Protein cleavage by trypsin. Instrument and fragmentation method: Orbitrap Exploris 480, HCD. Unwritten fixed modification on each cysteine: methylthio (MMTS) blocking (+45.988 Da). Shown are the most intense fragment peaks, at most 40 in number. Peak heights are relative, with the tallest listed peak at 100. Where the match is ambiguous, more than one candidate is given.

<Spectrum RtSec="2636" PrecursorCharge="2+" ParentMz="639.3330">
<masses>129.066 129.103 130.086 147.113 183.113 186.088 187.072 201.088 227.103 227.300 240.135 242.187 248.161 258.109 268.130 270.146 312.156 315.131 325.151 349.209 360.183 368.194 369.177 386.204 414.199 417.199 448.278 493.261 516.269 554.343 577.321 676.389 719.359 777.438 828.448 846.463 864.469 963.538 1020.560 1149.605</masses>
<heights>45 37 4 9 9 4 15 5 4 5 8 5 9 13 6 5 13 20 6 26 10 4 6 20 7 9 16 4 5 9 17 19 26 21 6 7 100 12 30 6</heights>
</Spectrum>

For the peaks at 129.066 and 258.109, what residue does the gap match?
The peaks are 129.043 apart, matching glutamate (E) with residue mass 129.043.

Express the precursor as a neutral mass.
The value is 1276.651 Da, the product of (m/z − 1.00728) and 2.

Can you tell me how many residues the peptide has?
A total of 13 residues.

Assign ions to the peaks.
{"147.113": "y1 +K", "248.161": "y2 +T", "349.209": "y3 +T", "448.278": "y4 +V", "577.321": "y5 +E", "676.389": "y6 +V", "777.438": "y7 +T", "864.469": "y8 +S", "963.538": "y9 +V", "1020.560": "y10 +G", "1149.605": "y11 +E", "129.066": "b2 +GA", "258.109": "b3 +E", "315.131": "b4 +G", "414.199": "b5 +V", "129.103": "y1-H2O", "130.086": "y1-NH3", "846.463": "y8-H2O", "386.204": "a5", "187.072": "int(EG)", "201.088": "int(AE)", "417.199": "int(STVE)"}

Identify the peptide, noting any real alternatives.
GAEGVSTVEVTTK - 0.99

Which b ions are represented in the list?
b2, b3, b4 and b5.